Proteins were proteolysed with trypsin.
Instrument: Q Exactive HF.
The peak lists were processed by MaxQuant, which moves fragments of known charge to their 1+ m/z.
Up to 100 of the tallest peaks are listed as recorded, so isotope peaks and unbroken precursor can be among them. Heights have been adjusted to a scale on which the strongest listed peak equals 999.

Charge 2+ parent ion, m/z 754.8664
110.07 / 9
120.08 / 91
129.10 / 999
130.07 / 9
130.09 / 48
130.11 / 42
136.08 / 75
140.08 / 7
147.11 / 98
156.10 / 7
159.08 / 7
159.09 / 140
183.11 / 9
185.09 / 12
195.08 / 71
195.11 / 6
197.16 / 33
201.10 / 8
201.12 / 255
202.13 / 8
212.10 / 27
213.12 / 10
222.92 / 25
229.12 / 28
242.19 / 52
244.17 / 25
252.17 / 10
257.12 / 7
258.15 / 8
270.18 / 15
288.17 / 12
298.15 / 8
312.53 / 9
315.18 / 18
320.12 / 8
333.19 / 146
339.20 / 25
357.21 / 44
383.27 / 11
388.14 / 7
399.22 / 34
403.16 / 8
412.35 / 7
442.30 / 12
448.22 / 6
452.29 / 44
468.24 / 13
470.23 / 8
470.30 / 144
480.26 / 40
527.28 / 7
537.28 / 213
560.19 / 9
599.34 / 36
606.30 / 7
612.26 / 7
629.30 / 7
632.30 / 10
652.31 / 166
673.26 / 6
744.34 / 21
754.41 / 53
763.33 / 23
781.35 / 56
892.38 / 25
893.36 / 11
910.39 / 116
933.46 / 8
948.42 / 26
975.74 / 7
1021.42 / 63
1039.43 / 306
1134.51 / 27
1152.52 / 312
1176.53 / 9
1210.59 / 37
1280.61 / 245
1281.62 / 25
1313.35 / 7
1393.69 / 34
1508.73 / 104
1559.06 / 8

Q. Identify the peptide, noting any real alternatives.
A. {"DIKIEEEN(deam)GFWK": "99%"}

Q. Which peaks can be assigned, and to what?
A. {"120.08": "imm F", "129.10": "y1-18", "130.09": "y1-17", "130.11": "y1-18 iso1", "147.11": "y1", "159.09": "imm W", "201.12": "a2", "202.13": "a2 iso1", "229.12": "b2", "242.19": "IK internal", "315.18": "y2-18", "320.12": "N(deam)GF internal", "333.19": "y2", "339.20": "b3-18", "357.21": "b3", "442.30": "a4", "452.29": "b4-18", "470.30": "b4", "480.26": "y3", "537.28": "y4", "599.34": "b5", "632.30": "y10-17^2", "652.31": "y5", "763.33": "y6-18", "781.35": "y6", "892.38": "y7-18", "893.36": "y7-17", "910.39": "y7", "1021.42": "y8-18", "1039.43": "y8", "1134.51": "y9-18", "1152.52": "y9", "1176.53": "b10", "1280.61": "y10", "1281.62": "y10 iso1", "1393.69": "y11", "1508.73": "precursor"}

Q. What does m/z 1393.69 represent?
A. It is y11 at m/z 1393.69: the last 11 residues (IKIEEENGFWK), charge 1+.

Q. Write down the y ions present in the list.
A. y1, y2, y3, y4, y5, y6, y7, y8, y9, y10 and y11.

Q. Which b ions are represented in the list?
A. b2, b3, b4, b5 and b10.